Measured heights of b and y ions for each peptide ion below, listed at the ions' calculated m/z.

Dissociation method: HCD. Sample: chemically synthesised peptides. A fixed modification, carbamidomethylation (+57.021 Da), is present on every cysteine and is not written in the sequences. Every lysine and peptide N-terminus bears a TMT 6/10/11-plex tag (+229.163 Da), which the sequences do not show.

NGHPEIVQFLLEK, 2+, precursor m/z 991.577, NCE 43
344.213	669	b1
376.276	599	y1
401.235	999	b2
488.774	70	b7++
505.318	310	y2
538.294	989	b3
552.804	70	b8++
618.402	290	y3
635.346	60	b4
731.486	170	y4
764.389	380	b5
877.473	160	b6
878.555	120	y5
976.541	130	b7
1006.613	60	y6
1104.600	70	b8
1105.682	70	y7
1444.861	80	y10

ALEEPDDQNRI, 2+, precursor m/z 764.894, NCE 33
288.203	40	y2
301.207	509	b1
402.246	50	y3
414.291	340	b2
530.305	999	y4
543.334	490	b3
645.331	769	y5
672.377	869	b4
699.347	330	b10++
760.358	20	y6
769.429	20	b5
857.411	450	y7
884.456	450	b6
986.454	130	y8
999.483	440	b7
1115.496	130	y9
1127.542	50	b8
1228.580	140	y10
1241.585	30	b9

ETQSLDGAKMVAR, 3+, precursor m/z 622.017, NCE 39
175.119	309	y1
246.156	36	y2
345.224	18	y3
359.213	164	b1
460.260	73	b2
476.265	36	y4
481.294	999	y7++
538.808	36	y8++
588.319	127	b3
595.350	18	y9++
638.866	36	y10++
675.351	145	b4
694.893	164	b9++
702.895	18	y11++
753.419	109	y12++
760.413	127	b10++
788.435	54	b5
809.947	73	b11++
845.466	127	b12++
903.462	218	b6
961.581	36	y7
1031.521	18	b8
1076.608	36	y8

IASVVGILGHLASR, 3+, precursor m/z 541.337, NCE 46
175.119	200	y1
262.151	60	y2
292.169	120	y5++
320.680	50	y6++
333.188	200	y3
343.254	250	b1
377.222	20	y7++
414.291	340	b2
446.272	330	y4
501.323	999	b3
600.392	779	b4
640.353	440	y6
699.460	240	b5
753.437	260	y7
756.482	609	b6
866.521	30	y8
869.566	50	b7
923.542	140	y9
1022.611	30	y10
1039.671	10	b9

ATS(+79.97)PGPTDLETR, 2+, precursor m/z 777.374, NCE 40
175.119	719	y1
276.167	999	y2
301.207	539	b1
402.255	280	b2
405.209	40	y3
518.293	899	y4
633.320	60	y5
723.328	80	b5
831.421	100	y7
888.442	140	y8
985.495	589	y9

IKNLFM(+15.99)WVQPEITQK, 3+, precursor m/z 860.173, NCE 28
343.254	30	b1
350.760	10	b2++
376.276	160	y1
407.781	40	b3++
464.323	90	b4++
472.784	150	y6++
504.334	130	y2
536.814	10	y7++
537.857	210	b5++
605.382	310	y3
611.375	460	b6++
700.512	20	b2
704.415	400	b7++
718.466	160	y4
753.949	400	b8++
814.555	30	b3
817.978	430	b9++
847.509	90	y5
931.026	30	b11++
944.561	999	y6
987.568	10	b12++
1072.620	210	y7
1074.708	80	b5
1171.688	80	y8
1221.743	50	b6
1357.768	30	y9
1407.822	40	b7
1506.891	40	b8
1634.949	40	b9